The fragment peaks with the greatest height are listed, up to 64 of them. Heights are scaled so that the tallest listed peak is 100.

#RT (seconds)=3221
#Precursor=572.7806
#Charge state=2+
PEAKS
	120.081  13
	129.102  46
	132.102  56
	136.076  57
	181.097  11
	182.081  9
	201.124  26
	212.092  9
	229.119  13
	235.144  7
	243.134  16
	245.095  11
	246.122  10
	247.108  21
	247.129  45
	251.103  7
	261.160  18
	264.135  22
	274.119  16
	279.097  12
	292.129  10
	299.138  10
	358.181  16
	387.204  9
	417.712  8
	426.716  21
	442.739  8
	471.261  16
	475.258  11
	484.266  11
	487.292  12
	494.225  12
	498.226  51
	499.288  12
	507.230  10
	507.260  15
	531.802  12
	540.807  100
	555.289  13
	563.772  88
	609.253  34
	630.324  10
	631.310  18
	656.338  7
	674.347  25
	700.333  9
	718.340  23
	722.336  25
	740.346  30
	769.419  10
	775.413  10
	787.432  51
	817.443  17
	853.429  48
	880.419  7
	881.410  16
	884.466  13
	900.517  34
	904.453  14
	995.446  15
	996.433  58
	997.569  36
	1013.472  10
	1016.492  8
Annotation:
mz,ion
132.102,y1+ +L
247.129,y2+ +D
740.346,y6+
853.429,y7+ +I
1016.492,y8+ +Y
292.129,b2+ +QY
507.230,b8++
229.119,y2-H2O+
722.336,y6-H2O+
274.119,b2-H2O+
387.204,b3-H2O+
630.324,b5-H2O+
631.310,b5-NH3+
718.340,b6-NH3+
880.419,b7-H2O+
881.410,b7-NH3+
995.446,b8-H2O+
996.433,b8-NH3+
498.226,b8-H2O++
264.135,a2+
563.772,precursor-H2O++
251.103,internal SY
279.097,internal YD
494.225,internal KDSY
136.076,Imm-Y
Candidate sequences: {"QYIKDSYDL": "99%"}
Formula: C52H77N11O18
Calculated mass: 1143.5448 Da
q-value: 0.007
Organism: Homo sapiens
Order not shown by the fragments: K4-Y7
Probably mixed in: M(ox)PLLRQEEL [z=2] - b2+ 245.095, b3+ 358.181, b4+ 471.261, y5+ 674.347, y6+ 787.432, b7+ 884.466, y7+ 900.517, y8+ 997.569

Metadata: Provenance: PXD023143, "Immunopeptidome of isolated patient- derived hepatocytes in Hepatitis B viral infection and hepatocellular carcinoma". Taxonomy: Homo sapiens. Sample details: extract: HLA-I bound peptides (immunoprecipitation). These peptides were analyzed without prior protease digestion. Spectra from Orbitrap Fusion Lumos, fragmentation method HCD.